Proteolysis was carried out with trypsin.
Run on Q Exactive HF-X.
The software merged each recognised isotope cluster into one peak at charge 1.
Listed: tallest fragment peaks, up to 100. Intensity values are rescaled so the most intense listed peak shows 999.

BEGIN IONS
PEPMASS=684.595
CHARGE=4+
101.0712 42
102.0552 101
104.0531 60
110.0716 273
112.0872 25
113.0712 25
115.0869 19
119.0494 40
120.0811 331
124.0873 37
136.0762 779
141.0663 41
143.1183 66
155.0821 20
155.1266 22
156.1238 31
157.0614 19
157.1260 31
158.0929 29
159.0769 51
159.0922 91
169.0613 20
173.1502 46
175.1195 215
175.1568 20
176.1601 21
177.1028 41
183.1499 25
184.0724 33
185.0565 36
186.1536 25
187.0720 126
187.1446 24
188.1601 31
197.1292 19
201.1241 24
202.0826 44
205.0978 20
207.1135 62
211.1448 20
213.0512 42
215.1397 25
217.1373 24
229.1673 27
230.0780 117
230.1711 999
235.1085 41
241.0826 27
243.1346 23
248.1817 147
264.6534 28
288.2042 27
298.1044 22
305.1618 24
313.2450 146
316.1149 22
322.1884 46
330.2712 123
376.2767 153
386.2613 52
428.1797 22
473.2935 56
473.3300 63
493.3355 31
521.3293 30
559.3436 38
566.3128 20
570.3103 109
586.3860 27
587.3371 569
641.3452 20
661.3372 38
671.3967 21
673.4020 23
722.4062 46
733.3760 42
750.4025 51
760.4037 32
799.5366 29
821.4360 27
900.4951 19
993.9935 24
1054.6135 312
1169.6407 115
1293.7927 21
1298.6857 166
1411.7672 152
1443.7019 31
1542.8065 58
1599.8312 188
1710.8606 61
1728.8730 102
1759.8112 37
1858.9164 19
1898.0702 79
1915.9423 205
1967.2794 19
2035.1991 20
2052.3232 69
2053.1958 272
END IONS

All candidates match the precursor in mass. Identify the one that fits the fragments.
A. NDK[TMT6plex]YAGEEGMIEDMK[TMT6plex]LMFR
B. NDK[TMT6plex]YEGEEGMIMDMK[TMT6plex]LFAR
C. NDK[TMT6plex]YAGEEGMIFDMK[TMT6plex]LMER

Option: A; peptide: NDK[TMT6plex]YAGEEGMIEDMK[TMT6plex]LMFR. Count the b and y ions that match: 14 for A, 4 for B and 10 for C.

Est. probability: 99%
Peak identities: imm(E) 102.0552; imm(M) 104.0531; imm(R-NH3) 112.0872; imm(F) 120.0811; imm(Y) 136.0762; y(1)-NH3 158.0929; internal-GE-CO 159.0769; internal-GE-H2O 169.0613; y(1) 175.1195; internal-GE 187.0720; a(2) 202.0826; internal-YA-CO 207.1135; b(2)-NH3 213.0512; internal-IE-CO 215.1397; b(2) 230.0780; intact tag 230.1711; internal-YA 235.1085; internal-IE 243.1346; internal-GEE-H2O 298.1044; y(2)-NH3 305.1618; internal-GEE 316.1149; y(2) 322.1884; internal-DK[TMT6plex] 473.2935; internal-K[TMT6plex]Y-CO 493.3355; internal-K[TMT6plex]Y 521.3293; a(3) 559.3436; y(4) 566.3128; b(3)-NH3 570.3103; b(3) 587.3371; a(4) 722.4062; b(4)-NH3 733.3760; b(4) 750.4025; b(5) 821.4360; y(6) 1054.6135; y(7) 1169.6407; y(8) 1298.6857; y(9) 1411.7672; y(10) 1542.8065; y(11) 1599.8312; y(12)-H2O 1710.8606; y(12) 1728.8730